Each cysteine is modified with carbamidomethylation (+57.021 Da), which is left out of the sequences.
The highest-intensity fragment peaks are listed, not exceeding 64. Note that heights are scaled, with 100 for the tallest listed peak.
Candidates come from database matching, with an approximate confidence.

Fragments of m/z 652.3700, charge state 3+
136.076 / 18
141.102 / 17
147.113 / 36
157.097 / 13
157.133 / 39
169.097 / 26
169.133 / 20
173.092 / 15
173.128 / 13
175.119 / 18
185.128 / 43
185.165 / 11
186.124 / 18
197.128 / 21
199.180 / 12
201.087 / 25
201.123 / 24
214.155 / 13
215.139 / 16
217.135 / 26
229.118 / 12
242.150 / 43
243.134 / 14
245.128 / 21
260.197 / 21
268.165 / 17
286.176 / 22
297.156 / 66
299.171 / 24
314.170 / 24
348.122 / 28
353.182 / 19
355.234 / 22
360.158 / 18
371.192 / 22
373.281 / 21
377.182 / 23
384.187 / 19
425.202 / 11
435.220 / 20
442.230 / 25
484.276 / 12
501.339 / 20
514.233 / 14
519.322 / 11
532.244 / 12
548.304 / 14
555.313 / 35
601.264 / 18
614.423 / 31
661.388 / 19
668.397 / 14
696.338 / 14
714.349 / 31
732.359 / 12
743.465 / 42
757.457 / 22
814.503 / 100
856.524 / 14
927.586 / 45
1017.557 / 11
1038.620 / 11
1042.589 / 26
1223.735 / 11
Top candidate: LATMDLSPAQIAEIQLIK
Certainty: 99%
Alternatives: none
Molecular formula: C87H151N21O27S
Intensity explained: 54%
Bond coverage: 12 of 17
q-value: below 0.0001
Precursor neutral mass: 1954.088 Da
Labelled peaks:
147.113: y1
157.133: a2
185.128: b2
260.197: y2
268.165: b3-H2O
286.176: b3
297.156: PAQ internal
314.170: IAE internal
348.122: TMD internal
353.182: EIQ-H2O internal
355.234: IQL internal
360.158: MDL internal
371.192: EIQ internal
373.281: y3
384.187: SPAQ internal
442.230: QIAE internal
484.276: EIQL internal
501.339: y4
514.233: b5-H2O
519.322: y9-H2O^2+
532.244: b5
614.423: y5
714.349: b7-H2O
732.359: b7
743.465: y6
814.503: y7
927.586: y8
1038.620: y9-NH3
1223.735: y11
Likely interfering peptide: NALVAALGEDKANNLVDQILLGSGSK, 4+, precursor 653.36. Ions: b3 299.171, y5 435.220, y6 548.304, y7 661.388, y10 1017.557

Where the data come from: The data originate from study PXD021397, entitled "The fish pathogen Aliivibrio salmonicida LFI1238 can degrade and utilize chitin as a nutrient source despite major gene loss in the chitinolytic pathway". Sample from Aliivibrio salmonicida LFI1238. Conditions of this sample: strain: LFI1238; medium: minimal medium with 1% beta-chitin as sole carbon source; time: mid-exponential phase. The digesting enzyme was trypsin. The instrument was Q Exactive, and the fragmentation method was HCD.